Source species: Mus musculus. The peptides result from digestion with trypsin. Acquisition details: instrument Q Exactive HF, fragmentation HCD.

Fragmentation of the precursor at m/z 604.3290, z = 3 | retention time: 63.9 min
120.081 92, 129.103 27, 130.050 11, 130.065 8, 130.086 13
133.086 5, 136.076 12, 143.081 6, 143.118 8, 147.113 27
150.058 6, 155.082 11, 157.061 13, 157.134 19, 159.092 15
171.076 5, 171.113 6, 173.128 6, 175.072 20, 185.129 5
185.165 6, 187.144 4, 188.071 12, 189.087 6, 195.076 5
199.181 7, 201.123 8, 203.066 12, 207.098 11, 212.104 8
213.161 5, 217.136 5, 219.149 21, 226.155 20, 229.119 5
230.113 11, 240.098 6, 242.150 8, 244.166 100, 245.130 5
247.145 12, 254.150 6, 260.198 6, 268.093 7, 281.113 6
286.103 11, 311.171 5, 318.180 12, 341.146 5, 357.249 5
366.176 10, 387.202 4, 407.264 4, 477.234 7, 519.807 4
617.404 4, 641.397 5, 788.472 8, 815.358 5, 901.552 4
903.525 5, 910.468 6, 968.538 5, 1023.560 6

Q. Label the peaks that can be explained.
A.
147.11  y1 +K
244.17  y2 +P
357.25  y3 +I
641.40  y6 +ANV
788.47  y7 +F
901.55  y8 +L
519.81  y9++ +H
203.07  b2 +DS
129.10  y1-H2O
130.09  y1-NH3
226.16  y2-H2O
286.10  b3-H2O
175.07  a2
171.08  int ST-H2O
185.17  int VI-CO
189.09  int ST
201.12  int LD-CO
212.10  int TQ-H2O
213.16  int VI
229.12  int LD
230.11  int TQ
242.15  int QL
366.18  int LDH
120.08  Imm-F

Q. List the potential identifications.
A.
1) DSTQLLDHLFANVIPK - 0.99

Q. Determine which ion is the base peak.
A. Ion y2 is the peak at m/z 244.166: the last 2 residues (PK), charge 1+.

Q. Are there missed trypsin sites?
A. No missed sites.